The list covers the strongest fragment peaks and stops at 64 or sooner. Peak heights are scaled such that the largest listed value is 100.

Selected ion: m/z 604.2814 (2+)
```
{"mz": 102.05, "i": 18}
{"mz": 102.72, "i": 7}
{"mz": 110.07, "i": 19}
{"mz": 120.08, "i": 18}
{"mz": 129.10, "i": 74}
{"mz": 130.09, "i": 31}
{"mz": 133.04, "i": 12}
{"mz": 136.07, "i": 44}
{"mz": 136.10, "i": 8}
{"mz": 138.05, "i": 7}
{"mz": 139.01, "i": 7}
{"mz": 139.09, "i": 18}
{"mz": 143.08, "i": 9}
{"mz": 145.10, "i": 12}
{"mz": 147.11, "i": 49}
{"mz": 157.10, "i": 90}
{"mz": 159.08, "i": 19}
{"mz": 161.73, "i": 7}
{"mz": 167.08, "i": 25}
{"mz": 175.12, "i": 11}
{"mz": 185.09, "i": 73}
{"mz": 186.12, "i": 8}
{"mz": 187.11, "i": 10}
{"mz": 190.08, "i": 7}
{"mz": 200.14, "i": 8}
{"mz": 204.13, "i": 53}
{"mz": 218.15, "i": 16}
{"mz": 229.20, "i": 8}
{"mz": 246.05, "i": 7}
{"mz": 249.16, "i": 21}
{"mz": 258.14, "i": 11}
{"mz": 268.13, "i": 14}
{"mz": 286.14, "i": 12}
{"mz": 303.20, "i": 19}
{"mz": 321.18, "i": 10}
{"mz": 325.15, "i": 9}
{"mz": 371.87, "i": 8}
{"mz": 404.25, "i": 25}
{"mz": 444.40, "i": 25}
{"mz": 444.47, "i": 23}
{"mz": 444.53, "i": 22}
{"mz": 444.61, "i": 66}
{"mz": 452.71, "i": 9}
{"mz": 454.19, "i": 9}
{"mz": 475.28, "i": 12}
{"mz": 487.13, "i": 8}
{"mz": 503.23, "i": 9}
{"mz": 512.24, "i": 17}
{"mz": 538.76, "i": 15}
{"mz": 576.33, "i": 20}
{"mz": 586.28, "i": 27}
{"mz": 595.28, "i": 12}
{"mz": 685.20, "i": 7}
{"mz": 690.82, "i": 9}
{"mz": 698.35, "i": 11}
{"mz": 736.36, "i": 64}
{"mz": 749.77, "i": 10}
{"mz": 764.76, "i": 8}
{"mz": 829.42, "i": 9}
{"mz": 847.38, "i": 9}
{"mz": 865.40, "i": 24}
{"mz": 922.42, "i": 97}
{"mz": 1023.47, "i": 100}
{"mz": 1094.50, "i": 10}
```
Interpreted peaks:
* 1023.47 = y10
* 922.42 = y9
* 157.10 = a2
* 129.10 = y1-H2O
* 185.09 = b2
* 736.36 = y7
* 204.13 = y2
* 147.11 = y1
* 130.09 = y1-NH3
* 167.08 = b2-H2O
* 404.25 = y4
* 865.40 = y8
* 576.33 = y6
* 303.20 = y3
* 159.08 = TG internal
* 102.05 = immonium E
* 512.24 = y10^2
* 538.76 = y11-H2O^2
* 268.13 = b3-H2O
* 475.28 = y5
* 595.28 = precursor-H2O^2
* 286.14 = b3
* 133.04 = immonium C(cam)
* 258.14 = a3
* 187.11 = y2-NH3
* 325.15 = b4-H2O
* 454.19 = b5-H2O
* 503.23 = y10-H2O^2
* 186.12 = y2-H2O
What it could be: {"(+42.01)-AATGEC(+57.02)TATVGK": "secure, 99%"}
PTMs: acetylation on the N-terminus and carbamidomethylation on C6
Bond coverage: 10 of 11
Protein: Kininogen-1 (KNG1, P01042)
Location: 102-113

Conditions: The sample analysed here came from Homo sapiens. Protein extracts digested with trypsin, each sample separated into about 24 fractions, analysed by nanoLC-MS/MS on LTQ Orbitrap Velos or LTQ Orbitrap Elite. The proteins underwent trypsin digestion. The method of fragmentation was HCD.